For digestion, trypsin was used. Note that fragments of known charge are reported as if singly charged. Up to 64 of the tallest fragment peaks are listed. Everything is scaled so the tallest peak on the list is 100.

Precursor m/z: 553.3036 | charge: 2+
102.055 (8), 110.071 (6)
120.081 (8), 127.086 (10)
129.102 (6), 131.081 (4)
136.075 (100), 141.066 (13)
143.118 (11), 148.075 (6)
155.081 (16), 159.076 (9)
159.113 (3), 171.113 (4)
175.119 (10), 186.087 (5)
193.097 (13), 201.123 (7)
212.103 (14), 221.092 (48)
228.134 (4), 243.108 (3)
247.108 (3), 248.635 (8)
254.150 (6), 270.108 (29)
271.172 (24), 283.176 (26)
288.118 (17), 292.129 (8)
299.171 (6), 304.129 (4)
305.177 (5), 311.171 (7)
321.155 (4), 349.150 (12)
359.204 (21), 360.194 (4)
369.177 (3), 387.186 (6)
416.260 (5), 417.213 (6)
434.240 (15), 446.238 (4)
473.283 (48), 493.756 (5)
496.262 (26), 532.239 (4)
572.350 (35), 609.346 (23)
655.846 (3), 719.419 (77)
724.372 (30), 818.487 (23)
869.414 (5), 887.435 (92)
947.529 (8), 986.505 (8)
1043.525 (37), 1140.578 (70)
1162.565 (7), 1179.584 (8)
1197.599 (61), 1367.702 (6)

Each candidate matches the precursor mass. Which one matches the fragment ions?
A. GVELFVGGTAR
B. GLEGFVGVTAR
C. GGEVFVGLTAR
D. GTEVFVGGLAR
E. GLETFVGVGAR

Select D (GTEVFVGGLAR).

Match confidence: 0.99
Labelled peaks: y7 = 719.419 | y5 = 473.283 | y6 = 572.350 | b3-H2O = 270.108 | y8 = 818.487 | b3 = 288.118 | b2-H2O = 141.066 | y1 = 175.119 | b2 = 159.076 | Imm-E = 102.055 | Imm-F = 120.081 | y9 = 947.529 | internal GGLA = 299.171 | b4 = 387.186 | y4 = 416.260 | a2 = 131.081 | internal GGL = 228.134 | b4-H2O = 369.177